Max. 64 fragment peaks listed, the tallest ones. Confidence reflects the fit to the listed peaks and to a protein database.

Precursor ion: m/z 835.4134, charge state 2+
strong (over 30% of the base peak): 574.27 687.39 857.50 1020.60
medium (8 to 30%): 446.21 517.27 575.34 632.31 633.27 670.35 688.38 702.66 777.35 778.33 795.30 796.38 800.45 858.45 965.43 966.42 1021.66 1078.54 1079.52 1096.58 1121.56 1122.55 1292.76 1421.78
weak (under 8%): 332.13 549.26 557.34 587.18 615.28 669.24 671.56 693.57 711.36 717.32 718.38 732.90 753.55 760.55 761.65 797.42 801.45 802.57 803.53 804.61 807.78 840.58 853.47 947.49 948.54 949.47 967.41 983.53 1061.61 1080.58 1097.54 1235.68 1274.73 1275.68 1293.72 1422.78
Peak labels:
332.13  y4
446.21  y5
517.27  y6
549.26  b5
557.34  y7-NH3
574.27  y7
575.34  y7 iso1
632.31  b6-H2O
670.35  y8-NH3
687.39  y8
688.38  y8 iso1
711.36  y15++
795.30  b7-H2O
796.38  b7-NH3
797.42  b7-NH3 iso1
800.45  y9
801.45  y9 iso1
853.47  b8-NH3
857.50  y10
858.45  y10 iso1
965.43  b9-H2O
983.53  b9
1020.60  y11
1021.66  y11 iso1
1078.54  b10-H2O
1096.58  b10
1097.54  b10 iso1
1121.56  y12
1122.55  y12 iso1
1235.68  y13
1274.73  y14-H2O
1275.68  y14-NH3
1292.76  y14
1293.72  y14 iso1
1421.78  y15
1422.78  y15 iso1
Leading candidate: FTEGNTYGIIGANGAGK
Match probability: 99%
Other candidates: n/a
Modified residues: none
Calculated mass: 1668.8107 Da
Matched intensity: 78%
Bond coverage: 12 of 16
Protein's organism: Mesomycoplasma hyopneumoniae
Neutral mass: 1668.812 Da
Stretches of unproven order: F1-T2, G14-K17

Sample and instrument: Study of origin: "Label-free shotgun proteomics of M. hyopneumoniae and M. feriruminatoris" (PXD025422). The study covers Mesomycoplasma hyopneumoniae 232 and Mycoplasma feriruminatoris. Recorded for this sample: strain: 232; material: cells; medium: Hayflick medium without glucose with 0.5% sodium pyruvate; time: 48 h growth. The proteins had been digested by trypsin. The spectra come from LTQ Orbitrap Velos, and fragmentation was by CID. Fragment tolerance: 0.5 m/z.